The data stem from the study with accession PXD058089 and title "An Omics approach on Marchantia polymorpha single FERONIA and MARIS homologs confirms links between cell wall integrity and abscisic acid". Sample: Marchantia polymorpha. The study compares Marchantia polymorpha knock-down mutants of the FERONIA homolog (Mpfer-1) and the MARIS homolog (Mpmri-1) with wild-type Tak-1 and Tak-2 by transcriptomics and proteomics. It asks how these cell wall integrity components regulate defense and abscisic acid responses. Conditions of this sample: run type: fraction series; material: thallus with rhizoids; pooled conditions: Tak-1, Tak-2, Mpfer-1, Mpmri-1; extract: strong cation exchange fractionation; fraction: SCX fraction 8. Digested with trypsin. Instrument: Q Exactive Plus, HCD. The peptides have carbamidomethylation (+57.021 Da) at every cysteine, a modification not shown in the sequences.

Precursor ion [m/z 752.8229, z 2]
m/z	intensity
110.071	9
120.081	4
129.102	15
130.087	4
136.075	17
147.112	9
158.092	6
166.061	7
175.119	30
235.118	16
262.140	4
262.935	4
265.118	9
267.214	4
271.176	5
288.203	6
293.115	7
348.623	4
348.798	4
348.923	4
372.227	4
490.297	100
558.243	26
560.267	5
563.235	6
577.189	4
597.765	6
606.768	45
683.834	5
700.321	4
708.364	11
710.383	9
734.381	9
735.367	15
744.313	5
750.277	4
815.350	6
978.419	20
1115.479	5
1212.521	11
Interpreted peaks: y1 = 147.112, y2 = 262.140, y5 = 700.321, y6 = 815.350, y7 = 978.419, y8 = 1115.479, y8++ = 558.243, y9 = 1212.521, y9++ = 606.768, b2 = 293.115, y1-H2O = 129.102, y1-NH3 = 130.087, y9-H2O++ = 597.765, a2 = 265.118, precursor-NH3++ = 744.313, int PH = 235.118, immonium H = 110.071, immonium F = 120.081, immonium Y = 136.075
Candidate peptides: {"YEPHYDYFQDK": "very strong"}
Monoisotopic mass: 1503.6307 Da
Precursor mass error: +0.4 ppm
Bond coverage: 7 of 10
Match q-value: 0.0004
Residues whose order the peaks leave open: Y1-E2, Y7-Q9